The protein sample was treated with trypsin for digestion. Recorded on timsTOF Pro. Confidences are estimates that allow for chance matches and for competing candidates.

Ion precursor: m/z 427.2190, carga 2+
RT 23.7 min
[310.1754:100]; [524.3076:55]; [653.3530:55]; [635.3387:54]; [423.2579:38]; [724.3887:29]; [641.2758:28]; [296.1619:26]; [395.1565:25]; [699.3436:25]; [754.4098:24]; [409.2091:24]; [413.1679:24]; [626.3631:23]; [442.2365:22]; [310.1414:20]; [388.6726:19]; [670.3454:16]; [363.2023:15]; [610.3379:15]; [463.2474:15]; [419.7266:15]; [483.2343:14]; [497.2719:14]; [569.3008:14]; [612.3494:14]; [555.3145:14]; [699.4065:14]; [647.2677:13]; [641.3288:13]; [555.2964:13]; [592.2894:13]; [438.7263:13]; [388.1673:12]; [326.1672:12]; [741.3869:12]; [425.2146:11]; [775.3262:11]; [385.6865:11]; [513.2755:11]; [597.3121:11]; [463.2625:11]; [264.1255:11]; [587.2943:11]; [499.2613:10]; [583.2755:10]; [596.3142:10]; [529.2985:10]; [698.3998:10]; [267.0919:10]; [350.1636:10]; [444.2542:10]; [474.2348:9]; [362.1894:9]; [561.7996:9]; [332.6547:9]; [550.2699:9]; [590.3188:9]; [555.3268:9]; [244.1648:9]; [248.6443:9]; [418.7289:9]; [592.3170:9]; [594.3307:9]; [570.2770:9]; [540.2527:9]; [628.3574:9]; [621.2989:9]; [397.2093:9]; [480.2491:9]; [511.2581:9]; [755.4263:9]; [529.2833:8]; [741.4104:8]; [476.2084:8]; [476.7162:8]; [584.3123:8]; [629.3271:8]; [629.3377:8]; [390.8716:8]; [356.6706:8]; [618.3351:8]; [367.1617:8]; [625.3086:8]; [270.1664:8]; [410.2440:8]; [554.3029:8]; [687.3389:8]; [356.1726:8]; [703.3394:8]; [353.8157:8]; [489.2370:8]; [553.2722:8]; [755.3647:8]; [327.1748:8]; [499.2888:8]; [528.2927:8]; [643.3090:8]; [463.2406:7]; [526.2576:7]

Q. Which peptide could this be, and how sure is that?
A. EAETLYK (98%)

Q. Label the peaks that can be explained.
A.
310.1754 y2
423.2579 y3
524.3076 y4
653.3530 y5
327.1748 y5^2
724.3887 y6
635.3387 y5-H2O
413.1679 b4-H2O
526.2576 b5-H2O